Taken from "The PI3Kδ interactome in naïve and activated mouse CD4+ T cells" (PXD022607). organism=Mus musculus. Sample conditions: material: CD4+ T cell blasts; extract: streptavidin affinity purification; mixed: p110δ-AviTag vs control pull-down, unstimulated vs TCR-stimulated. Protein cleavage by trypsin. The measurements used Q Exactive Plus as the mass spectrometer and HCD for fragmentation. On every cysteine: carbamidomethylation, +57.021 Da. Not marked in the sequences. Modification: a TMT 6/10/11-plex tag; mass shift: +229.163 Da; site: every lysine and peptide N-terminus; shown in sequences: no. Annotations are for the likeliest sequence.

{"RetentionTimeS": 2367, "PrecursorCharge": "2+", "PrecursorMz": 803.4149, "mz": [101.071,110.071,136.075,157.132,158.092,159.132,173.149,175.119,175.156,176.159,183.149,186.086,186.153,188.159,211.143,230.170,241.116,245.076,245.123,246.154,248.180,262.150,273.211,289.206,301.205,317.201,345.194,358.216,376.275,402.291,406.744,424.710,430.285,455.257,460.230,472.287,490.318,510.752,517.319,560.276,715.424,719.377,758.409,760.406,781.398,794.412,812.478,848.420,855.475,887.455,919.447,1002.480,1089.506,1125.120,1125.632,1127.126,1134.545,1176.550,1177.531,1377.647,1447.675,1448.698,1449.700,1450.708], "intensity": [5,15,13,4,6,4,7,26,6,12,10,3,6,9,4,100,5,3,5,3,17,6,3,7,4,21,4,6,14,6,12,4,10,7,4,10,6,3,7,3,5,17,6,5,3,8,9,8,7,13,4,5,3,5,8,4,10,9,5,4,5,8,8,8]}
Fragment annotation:
175.119,y_1
262.150,y_2
472.287,y_4
758.409,y_7
887.455,y_8
1002.480,y_9
1089.506,y_10
1176.550,y_11
317.201,b_1
430.285,b_2
517.319,b_3
719.377,b_5
848.420,b_6
919.447,b_7
1134.545,b_9
158.092,y_1-NH3
245.123,y_2-NH3
455.257,y_4-NH3
289.206,a_1
402.291,a_2
794.412,precursor-H2O++
230.170,tag ion
What it could be:
  SLSSDEATNPISR - near certain, 99%
Precursor error: -3.5 ppm
Share of listed intensity explained: 52%
Bond coverage: 10 of 12
Order not shown by the fragments: T8-N9, P10-I11